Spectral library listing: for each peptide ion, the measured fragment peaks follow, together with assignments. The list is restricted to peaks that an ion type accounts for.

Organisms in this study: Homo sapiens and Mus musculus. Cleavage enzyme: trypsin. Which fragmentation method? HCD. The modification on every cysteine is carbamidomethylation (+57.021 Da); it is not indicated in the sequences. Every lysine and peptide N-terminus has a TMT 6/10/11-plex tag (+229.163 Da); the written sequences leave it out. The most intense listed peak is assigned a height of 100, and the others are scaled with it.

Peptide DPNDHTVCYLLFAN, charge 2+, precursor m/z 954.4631
110.071(8) [H immonium]
120.080(8) [F immonium]
230.169(18) [cleaved tag]
296.107(8) [internal CY-CO]
324.101(7) [internal CY]
345.196(26) [b_1]
437.185(11) [internal CYL]
495.745(33) [b_7-H2O++]
504.751(42) [b_7++]
539.260(66) [b_3-NH3]
575.760(15) [b_8-H2O++]
584.765(100) [b_8++]
657.289(7) [b_9-H2O++]
666.297(45) [b_9++]
671.319(36) [b_4]
722.838(18) [b_10++]
808.373(15) [b_5]
909.424(10) [b_6]
1008.501(7) [b_7]
Match confidence: almost certain

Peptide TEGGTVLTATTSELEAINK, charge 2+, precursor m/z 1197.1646
230.169(100) [cleaved tag]
331.215(15) [b_1]
376.274(33) [y_1]
432.265(10) [a_2]
460.260(17) [b_2]
490.318(46) [y_2]
574.302(14) [b_4]
603.400(18) [y_3]
647.355(14) [a_5]
674.438(29) [y_4]
675.349(39) [b_5]
746.427(13) [a_6]
756.418(6) [b_6-H2O]
774.419(35) [b_6]
803.484(11) [y_5]
887.503(31) [b_7]
916.559(10) [y_6]
988.544(18) [b_8]
1041.578(9) [b_9-H2O]
1059.589(16) [b_9]
1132.653(9) [y_8]
1160.623(7) [b_10]
1188.157(12) [parent-H2O++]
1233.686(8) [y_9]
1334.720(11) [y_10]
1405.777(9) [y_11]
1477.769(9) [b_13]
1506.816(9) [y_12]
1719.901(11) [b_15]
Match confidence: almost certain

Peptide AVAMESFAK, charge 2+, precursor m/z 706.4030
230.170(100) [cleaved tag]
273.212(18) [a_1]
301.207(35) [b_1]
372.281(8) [a_2]
376.275(44) [y_1]
400.276(26) [b_2]
447.313(14) [y_2]
471.312(21) [b_3]
594.377(10) [y_3]
602.354(12) [b_4]
681.414(15) [y_4]
703.398(5) [a_5]
731.398(16) [b_5]
810.454(11) [y_5]
818.430(11) [b_6]
941.493(12) [y_6]
1012.532(16) [y_7]
1036.535(8) [b_8]
1111.601(6) [y_8]
Match confidence: almost certain

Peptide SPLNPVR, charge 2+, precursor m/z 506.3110
158.092(7) [y_1-NH3]
169.133(14) [internal PV-CO]
175.119(78) [y_1]
197.128(9) [internal PV]
230.170(73) [cleaved tag]
289.207(22) [a_1]
317.202(50) [b_1]
325.187(13) [internal PLN]
354.214(32) [y_3-NH3]
371.240(15) [y_3]
468.257(12) [y_4-NH3]
485.288(6) [y_4]
497.304(10) [parent-H2O++]
499.342(8) [a_3]
527.339(29) [b_3]
613.387(11) [a_4]
641.382(100) [b_4]
695.418(44) [y_6]
738.434(11) [b_5]
Match confidence: almost certain